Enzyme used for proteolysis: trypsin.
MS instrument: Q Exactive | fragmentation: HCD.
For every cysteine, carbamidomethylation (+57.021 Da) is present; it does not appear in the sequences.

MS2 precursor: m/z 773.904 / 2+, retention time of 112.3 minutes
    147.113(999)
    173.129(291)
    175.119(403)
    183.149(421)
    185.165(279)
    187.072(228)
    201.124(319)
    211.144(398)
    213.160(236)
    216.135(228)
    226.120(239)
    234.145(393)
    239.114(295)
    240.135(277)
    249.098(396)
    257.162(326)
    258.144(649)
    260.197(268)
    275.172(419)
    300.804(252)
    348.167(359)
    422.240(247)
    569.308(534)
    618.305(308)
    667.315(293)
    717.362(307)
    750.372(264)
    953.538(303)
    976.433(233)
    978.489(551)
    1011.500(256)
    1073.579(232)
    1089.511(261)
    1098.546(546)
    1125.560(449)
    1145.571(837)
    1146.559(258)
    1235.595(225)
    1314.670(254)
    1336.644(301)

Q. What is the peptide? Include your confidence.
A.
* LPTHSDVLDFFQK - good

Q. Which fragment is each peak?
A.
147.113 y1
275.172 y2
422.240 y3
569.308 y4
1098.546 y9
1235.595 y10
618.305 y10^2
1336.644 y11
717.362 y12^2
211.144 b2
750.372 b7
978.489 b9
1125.560 b10
257.162 y2-H2O
258.144 y2-NH3
667.315 y5-NH3
183.149 a2
185.165 int(VL-CO)
213.160 int(VL)
239.114 int(TH)

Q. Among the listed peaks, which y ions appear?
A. y1, y2, y3, y4, y9, y10, y11 and y12.

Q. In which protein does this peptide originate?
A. Kynurenine 3-monooxygenase (Kmo, O88867), residues 247 to 259.

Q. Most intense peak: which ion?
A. The ion y1 accounts for m/z 147.113: the last residue (K), charge 1+.

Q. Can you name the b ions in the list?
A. b2, b7, b9 and b10.